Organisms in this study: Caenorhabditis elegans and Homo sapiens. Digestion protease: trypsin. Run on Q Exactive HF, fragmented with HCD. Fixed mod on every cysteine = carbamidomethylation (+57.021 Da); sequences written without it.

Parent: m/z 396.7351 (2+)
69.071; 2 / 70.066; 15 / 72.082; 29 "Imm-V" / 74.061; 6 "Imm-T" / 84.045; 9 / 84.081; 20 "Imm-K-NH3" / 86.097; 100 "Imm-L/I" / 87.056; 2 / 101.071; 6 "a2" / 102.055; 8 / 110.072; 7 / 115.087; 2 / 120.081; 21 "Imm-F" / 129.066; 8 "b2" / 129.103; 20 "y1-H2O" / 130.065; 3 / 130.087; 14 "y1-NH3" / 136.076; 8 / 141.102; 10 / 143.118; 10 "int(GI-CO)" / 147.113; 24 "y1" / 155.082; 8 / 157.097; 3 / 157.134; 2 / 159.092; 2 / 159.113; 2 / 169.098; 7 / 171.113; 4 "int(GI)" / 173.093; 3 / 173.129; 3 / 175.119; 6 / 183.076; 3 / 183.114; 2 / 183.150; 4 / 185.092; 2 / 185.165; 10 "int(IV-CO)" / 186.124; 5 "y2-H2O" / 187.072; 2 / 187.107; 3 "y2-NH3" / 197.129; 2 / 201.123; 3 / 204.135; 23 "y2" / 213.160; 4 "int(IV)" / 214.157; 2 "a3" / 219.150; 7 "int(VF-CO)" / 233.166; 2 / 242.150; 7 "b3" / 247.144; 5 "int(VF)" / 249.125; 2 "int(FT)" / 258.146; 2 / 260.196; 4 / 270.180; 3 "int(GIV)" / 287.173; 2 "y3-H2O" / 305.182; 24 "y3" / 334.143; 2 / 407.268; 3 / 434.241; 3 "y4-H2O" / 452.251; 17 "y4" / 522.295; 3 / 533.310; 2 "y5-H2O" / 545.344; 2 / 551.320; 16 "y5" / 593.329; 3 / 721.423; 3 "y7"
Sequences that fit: {"AGIVFTGK": 0.99}
PTMs: none
Elemental formula: C37H61N9O10
Theoretical neutral mass: 791.4541 Da
Precursor mass error: +1.9 ppm